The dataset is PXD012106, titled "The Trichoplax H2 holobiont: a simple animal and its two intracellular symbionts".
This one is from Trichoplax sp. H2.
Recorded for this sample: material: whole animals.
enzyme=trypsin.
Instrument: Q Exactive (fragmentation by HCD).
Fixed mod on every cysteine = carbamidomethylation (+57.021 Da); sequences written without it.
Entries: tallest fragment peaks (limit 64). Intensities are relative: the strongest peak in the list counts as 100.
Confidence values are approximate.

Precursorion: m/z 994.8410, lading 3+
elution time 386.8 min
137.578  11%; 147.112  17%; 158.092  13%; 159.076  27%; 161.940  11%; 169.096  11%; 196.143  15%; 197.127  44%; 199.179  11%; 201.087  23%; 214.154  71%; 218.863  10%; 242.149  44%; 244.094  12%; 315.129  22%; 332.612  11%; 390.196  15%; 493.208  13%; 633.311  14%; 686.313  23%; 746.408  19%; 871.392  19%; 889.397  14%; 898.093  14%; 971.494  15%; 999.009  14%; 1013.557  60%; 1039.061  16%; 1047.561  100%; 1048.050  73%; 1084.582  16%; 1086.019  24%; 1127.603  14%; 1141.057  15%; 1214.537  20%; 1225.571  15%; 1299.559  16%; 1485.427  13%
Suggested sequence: QIAENFADPGSIIEELQNPAVLKDNEK, fairly high
Error: +1.0 ppm; Bonds covered: 9 of 26; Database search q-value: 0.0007; Protein match: Vinculin (TRIADDRAFT_52110, B3RLT1); Position in protein: 361-387; Residues the ladder does not order: Q1-I2, A3-D8, G10-Q17, P19-V21, K23-D24, N25-E26
Peak annotations: y1 at 147.112, internal PA at 169.096, internal AE at 201.087, a2 at 214.154, b2 at 242.149, internal EN at 244.094, internal AEN at 315.129, y3 at 390.196, y5 at 633.311, b6-NH3 at 686.313, y6 at 746.408, b8-H2O at 871.392, b8 at 889.397, y18++ at 999.009, y9 at 1013.557, y19++ at 1047.561, y10 at 1127.603, b12-H2O at 1225.571